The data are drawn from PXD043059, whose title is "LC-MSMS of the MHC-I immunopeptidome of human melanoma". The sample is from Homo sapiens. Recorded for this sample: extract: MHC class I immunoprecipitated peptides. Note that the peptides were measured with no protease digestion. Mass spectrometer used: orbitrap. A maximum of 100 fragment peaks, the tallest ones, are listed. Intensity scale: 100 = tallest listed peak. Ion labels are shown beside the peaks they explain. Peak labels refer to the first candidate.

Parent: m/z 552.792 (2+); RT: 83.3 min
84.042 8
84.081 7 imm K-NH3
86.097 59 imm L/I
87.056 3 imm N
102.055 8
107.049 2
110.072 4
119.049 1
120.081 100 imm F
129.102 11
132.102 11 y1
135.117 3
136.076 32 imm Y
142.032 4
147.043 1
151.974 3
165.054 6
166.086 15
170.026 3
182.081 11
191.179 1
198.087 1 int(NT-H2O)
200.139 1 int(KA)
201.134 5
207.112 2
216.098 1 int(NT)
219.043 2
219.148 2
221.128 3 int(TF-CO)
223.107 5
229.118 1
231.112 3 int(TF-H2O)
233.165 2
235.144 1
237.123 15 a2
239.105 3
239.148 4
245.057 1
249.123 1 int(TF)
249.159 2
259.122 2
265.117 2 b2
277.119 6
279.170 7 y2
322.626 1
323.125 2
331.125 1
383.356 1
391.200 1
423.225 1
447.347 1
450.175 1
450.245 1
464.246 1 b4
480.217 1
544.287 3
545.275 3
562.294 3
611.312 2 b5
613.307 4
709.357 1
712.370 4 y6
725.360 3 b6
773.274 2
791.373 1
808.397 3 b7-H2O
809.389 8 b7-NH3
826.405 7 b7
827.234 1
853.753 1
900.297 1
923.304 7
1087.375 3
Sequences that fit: {"TYKAFNTFI": "99%"}
Elemental formula: C54H77N11O14; Monoisotopic mass: 1103.5651 Da; Matched intensity: 62%; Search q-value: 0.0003; Protein match: Lipid scramblase CLPTM1L (CLPTM1L, Q96KA5); Position in protein: 470-478; Protein's organism: Homo sapiens; Residues whose order the peaks leave open: T1-Y2